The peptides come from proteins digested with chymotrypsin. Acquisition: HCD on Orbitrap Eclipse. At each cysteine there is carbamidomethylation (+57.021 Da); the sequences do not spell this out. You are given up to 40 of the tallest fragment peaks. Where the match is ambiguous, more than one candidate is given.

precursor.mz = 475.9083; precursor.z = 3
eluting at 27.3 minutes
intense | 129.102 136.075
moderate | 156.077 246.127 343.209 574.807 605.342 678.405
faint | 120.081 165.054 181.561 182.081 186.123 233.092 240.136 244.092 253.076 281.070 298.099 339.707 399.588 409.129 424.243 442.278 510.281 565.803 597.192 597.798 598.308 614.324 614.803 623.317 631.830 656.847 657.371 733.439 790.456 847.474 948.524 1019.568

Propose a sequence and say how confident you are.
YNEATGGKYVPRA - secure, 99%

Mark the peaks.
343.209 is y3; 442.278 is y4; 605.342 is y5; 733.439 is y6; 790.456 is y7; 847.474 is y8; 424.243 is y8 2+; 948.524 is y9; 1019.568 is y10; 510.281 is y10 2+; 574.807 is y11 2+; 631.830 is y12 2+; 565.803 is y11-H2O 2+; 623.317 is y12-NH3 2+; 186.123 is internal GK; 244.092 is internal NE; 136.075 is imm Y

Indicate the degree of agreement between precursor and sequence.
Calculated m/z: 475.9089; error: -1.2 ppm.

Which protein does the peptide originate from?
Tubulin beta-4B chain (TUBB4B, P68371), residues 51 to 63 (shared; other genes: 1).